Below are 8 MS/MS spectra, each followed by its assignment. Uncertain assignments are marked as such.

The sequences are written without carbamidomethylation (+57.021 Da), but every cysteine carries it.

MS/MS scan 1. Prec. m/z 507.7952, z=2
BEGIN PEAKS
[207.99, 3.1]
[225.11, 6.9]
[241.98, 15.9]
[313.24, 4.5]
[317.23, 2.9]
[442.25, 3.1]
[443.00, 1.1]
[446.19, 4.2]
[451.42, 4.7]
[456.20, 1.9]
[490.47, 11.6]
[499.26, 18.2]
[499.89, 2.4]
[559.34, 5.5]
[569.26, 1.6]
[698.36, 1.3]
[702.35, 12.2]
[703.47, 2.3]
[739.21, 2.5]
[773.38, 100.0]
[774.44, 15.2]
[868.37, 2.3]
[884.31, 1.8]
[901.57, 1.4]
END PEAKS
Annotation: no ion series assigned
Candidates: unidentified

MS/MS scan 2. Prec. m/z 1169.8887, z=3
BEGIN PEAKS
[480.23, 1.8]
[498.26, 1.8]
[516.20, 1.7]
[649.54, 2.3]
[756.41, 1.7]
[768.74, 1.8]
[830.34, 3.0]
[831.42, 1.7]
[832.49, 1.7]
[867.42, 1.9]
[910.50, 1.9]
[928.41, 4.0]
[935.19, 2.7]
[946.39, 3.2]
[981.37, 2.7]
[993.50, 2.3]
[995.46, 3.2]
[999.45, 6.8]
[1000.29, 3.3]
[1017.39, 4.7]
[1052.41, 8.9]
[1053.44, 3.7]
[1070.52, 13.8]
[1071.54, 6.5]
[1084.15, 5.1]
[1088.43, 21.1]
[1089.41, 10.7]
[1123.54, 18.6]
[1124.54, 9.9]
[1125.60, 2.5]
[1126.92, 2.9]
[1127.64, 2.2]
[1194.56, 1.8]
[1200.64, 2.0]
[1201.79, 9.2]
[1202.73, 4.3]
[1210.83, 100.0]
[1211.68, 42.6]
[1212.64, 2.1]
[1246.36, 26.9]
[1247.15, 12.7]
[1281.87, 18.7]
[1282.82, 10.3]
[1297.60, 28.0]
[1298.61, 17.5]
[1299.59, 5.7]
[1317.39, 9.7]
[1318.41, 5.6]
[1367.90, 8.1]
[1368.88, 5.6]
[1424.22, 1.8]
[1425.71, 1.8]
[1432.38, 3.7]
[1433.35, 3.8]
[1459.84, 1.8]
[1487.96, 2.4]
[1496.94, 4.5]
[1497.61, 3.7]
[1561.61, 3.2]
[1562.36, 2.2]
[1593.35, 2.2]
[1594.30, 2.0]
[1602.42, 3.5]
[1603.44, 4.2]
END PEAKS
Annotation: y13 (1297.60), y13²⁺ (649.54), y14 (1425.71), y18²⁺ (935.19), y23²⁺ (1210.83), y24²⁺ (1246.36), y25²⁺ (1281.87), y26²⁺ (1317.39), y27²⁺ (1367.90), y28²⁺ (1432.38), y29²⁺ (1496.94), b4 (516.20), b8 (946.39), b9 (1017.39), b10 (1088.43), b30²⁺ (1602.42), y23-H2O²⁺ (1201.79), b8-H2O (928.41), b10-H2O (1070.52), b30-H2O²⁺ (1593.35), b10-H2O isotope (1071.54), b10 isotope (1089.41), y13 isotope (1298.61)
Candidates:
- EEKEEETAAAPPVEEGEEQKPPAAEELAVDTGK [99%]

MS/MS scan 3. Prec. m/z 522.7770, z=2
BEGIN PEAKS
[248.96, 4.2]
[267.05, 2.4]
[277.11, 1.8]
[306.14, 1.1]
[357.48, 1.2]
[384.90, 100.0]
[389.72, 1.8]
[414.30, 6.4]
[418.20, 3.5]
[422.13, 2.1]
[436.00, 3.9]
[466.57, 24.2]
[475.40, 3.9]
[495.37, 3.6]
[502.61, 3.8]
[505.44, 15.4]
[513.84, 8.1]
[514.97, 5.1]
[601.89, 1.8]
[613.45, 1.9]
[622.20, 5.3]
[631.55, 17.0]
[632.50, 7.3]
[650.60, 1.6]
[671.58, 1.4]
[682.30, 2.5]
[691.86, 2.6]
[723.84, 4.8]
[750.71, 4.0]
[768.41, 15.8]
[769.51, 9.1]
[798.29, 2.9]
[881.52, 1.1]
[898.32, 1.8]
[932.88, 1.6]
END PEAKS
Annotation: y4 (502.61), y5 (631.55), y6 (768.41), y6²⁺ (384.90), y7²⁺ (466.57), b3 (414.30), parent-H2O²⁺ (513.84), y5 isotope (632.50), y6 isotope (769.51)
Candidates:
- IYHEQQVK [95%]

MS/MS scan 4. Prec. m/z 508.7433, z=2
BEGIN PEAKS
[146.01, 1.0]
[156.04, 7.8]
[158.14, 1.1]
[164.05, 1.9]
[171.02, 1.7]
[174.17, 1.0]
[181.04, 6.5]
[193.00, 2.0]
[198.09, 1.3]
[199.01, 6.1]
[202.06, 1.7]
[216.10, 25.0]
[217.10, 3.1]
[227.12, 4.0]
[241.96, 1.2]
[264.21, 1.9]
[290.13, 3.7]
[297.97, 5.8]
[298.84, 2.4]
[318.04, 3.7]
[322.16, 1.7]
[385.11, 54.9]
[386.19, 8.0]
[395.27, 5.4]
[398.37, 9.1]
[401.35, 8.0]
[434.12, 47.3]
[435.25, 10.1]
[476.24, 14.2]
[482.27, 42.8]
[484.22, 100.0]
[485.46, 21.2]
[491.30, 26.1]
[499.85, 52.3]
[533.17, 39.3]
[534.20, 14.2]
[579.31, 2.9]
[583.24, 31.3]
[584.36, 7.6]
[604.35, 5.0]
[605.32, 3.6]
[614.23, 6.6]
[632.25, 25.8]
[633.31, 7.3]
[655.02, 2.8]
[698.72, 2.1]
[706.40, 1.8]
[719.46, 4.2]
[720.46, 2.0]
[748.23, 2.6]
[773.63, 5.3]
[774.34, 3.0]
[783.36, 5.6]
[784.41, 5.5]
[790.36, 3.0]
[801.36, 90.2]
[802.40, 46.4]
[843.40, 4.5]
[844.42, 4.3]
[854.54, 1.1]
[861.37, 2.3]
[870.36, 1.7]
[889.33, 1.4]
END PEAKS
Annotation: no ion series assigned
Candidates: no reliable match

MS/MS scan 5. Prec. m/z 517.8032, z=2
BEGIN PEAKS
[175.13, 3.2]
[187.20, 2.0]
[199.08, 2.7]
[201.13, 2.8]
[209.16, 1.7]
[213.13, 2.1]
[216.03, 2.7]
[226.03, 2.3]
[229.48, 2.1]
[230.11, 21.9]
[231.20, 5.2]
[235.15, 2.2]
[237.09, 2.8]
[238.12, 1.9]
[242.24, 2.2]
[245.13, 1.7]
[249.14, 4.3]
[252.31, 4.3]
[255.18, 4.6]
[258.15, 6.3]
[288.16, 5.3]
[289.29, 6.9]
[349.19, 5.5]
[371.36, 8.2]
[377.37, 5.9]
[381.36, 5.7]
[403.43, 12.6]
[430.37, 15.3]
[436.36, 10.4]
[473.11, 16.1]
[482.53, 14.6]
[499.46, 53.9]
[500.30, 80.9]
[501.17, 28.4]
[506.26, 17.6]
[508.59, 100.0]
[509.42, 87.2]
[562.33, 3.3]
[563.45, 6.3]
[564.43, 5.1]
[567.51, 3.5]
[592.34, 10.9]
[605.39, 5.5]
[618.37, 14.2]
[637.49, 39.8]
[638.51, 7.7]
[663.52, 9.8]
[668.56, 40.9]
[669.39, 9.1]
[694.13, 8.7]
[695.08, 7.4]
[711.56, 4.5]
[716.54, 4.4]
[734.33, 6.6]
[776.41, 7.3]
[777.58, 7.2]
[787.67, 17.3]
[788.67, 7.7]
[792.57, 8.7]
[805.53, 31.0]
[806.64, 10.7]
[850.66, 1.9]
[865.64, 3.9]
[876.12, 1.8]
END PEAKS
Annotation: y1 (175.13), y2 (288.16), y5 (605.39), y7 (805.53), y7²⁺ (403.43), b2 (230.11), b4 (430.37), b2-NH3 (213.13), b6-NH3 (567.51), y7 isotope (806.64)
Candidates:
- TKTVPGYLR [30%]

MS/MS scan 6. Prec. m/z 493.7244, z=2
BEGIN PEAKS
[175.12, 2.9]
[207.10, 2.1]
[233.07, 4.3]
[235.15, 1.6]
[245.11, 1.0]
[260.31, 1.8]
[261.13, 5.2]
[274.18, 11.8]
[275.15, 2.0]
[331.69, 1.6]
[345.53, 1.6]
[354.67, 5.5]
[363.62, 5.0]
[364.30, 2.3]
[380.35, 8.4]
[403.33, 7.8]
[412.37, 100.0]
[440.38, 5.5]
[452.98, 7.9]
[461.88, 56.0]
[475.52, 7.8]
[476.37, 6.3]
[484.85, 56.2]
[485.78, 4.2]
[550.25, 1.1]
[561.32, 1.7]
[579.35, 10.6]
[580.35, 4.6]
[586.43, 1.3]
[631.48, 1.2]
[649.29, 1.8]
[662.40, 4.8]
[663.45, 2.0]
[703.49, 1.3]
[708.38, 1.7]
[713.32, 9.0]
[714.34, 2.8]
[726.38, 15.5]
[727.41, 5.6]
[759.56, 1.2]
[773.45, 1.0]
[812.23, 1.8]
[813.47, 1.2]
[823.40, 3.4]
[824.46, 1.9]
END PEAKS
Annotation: no ion series assigned
Candidates: no confident match

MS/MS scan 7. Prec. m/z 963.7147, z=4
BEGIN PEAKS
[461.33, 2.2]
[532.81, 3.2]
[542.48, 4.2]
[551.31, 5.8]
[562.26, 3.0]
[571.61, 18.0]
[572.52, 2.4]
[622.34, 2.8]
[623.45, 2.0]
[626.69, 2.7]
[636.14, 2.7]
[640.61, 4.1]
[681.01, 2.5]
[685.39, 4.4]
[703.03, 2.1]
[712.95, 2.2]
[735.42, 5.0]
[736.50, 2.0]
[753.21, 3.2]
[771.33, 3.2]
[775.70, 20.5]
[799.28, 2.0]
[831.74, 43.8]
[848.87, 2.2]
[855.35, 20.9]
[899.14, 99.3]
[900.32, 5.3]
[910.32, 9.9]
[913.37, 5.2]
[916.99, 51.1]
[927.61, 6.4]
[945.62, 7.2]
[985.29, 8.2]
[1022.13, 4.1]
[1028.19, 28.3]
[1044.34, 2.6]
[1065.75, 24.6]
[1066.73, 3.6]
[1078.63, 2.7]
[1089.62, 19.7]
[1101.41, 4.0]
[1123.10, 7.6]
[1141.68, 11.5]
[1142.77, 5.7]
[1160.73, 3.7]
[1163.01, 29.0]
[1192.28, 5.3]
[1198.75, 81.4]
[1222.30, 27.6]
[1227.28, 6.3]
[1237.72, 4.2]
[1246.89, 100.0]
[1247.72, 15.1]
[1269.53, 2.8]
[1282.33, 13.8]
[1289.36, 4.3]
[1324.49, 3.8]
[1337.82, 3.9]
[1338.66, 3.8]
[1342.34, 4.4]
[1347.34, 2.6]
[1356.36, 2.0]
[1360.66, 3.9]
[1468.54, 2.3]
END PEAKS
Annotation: y10 (1141.68), y10²⁺ (571.61), y19²⁺ (1078.63), y21²⁺ (1163.01), y21³⁺ (775.70), y23²⁺ (1246.89), y23³⁺ (831.74), y24²⁺ (1282.33), y24³⁺ (855.35), y27³⁺ (985.29), y28³⁺ (1028.19), y29³⁺ (1065.75), y30³⁺ (1089.62), y34³⁺ (1222.30), b8 (771.33), b13 (1360.66), b26²⁺ (1356.36), y10 isotope (1142.77)
Candidates:
- STAPETAIECTQAPAPASEDEKVVVEPPEGEEKVEK [99%]

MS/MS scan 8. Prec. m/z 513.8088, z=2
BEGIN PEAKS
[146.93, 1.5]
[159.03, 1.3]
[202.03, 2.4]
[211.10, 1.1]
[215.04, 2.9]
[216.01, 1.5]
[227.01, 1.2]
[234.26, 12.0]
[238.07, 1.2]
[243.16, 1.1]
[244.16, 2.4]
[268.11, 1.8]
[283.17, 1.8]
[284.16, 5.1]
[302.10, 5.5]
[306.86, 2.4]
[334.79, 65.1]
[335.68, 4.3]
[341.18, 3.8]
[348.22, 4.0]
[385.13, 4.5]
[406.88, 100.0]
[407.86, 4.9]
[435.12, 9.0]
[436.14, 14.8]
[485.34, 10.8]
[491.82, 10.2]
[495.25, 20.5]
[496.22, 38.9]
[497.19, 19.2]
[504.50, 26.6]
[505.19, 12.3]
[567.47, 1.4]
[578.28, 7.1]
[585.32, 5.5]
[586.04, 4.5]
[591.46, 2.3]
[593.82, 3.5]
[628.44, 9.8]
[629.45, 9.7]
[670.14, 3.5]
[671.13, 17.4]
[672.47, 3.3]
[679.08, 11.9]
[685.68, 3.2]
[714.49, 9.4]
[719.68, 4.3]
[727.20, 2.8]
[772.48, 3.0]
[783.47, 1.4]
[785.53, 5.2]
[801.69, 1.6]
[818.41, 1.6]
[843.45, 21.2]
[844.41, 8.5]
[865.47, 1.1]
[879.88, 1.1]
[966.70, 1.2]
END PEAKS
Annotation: no ion series assigned
Candidates: no confident match

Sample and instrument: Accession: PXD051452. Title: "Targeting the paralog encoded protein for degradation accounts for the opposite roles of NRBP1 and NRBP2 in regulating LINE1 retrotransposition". In terms of species, the sample is from Homo sapiens. enzyme=trypsin. Fragments were measured at unit resolution, so match them within 0.5 m/z.